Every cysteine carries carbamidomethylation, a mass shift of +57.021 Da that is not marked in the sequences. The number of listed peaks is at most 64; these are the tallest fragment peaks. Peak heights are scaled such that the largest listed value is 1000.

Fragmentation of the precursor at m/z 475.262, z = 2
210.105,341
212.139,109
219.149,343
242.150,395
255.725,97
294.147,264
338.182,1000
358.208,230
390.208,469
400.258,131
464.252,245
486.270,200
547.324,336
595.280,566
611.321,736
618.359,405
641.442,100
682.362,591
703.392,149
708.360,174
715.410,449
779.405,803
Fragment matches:
y2 +M[Oxidation]K: 294.147
y4 +GL: 464.252
y5 +F: 611.321
y6 +A: 682.362
y7 +P: 779.405
y7(2+): 390.208
b5: 486.270
y5-CH4SO: 547.324
y6-CH4SO: 618.359
y7-CH4SO: 715.410
y7-CH4SO(2+): 358.208
Proposed sequence: VAPAFGLM[Oxidation]K
Estimated confidence: almost certain, 99%
Close rivals: n/a
Mods: oxidation on M8
Molecular formula: C44H72N10O11S
Intensity explained: 58%
Bond coverage: 5 of 8
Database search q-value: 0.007
Stretches of unproven order: V1-A2, G6-L7, M8-K9

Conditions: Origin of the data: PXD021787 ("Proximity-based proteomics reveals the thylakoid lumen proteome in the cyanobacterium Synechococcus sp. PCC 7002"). The study covers Synechococcus sp. and Picosynechococcus sp. PCC 7002. APEX2 proximity labelling was used to map the thylakoid lumen proteome of the cyanobacterium Synechococcus sp. PCC 7002. Biotinylated proteins from cells expressing lumen-targeted PsbU-APEX2 were compared with those from cells expressing cytoplasmic GFP-APEX2 (two independent samples each) by label-free proteomics. Experimental condition: strain: PCC 7002; material: cells; medium: A+ medium, 37 °C, continuous light; treatment: biotin-phenol 2.5 mM 30 min then H2O2 10 mM 1 min (APEX2 labelling); extract: streptavidin enrichment of biotinylated proteins, on-bead trypsin digest. Proteolysis: trypsin. Data were collected on Q Exactive HF-X. Where isotope peaks gave a fragment's charge, it was converted to its singly charged m/z.